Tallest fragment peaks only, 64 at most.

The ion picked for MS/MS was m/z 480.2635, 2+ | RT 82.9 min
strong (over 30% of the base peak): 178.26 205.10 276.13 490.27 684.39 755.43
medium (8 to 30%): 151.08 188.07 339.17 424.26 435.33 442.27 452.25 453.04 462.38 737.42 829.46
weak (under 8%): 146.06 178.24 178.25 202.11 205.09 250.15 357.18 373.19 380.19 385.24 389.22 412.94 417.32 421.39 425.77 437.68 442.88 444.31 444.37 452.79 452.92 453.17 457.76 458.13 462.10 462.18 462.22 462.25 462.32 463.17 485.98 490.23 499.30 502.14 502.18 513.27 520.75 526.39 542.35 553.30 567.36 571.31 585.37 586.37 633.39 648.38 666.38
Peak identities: 205.10 y1 | 276.13 y2 | 339.17 b4-H2O | 357.18 b4 | 389.22 y3 | 452.25 b5-H2O | 490.27 y4 | 553.30 b6-H2O | 571.31 b6 | 666.38 b7-H2O | 684.39 b7 | 737.42 b8-H2O | 755.43 b8
Best candidate: EIGGITIAW
ID confidence: firm
Next best: none
Monoisotopic mass: 958.5124 Da
Mass error: +0.1 ppm
Explained intensity: 48%

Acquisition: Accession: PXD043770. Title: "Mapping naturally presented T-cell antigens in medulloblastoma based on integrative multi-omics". The biological material was derived from Homo sapiens. Sample conditions: material: brain tumor tissue; clinical group: medulloblastoma; extract: HLA class I immunoprecipitation (W6/32). Sample preparation did not include digestion with a protease. The peptide ions were fragmented by CID; the mass spectrometer was Orbitrap Fusion Lumos.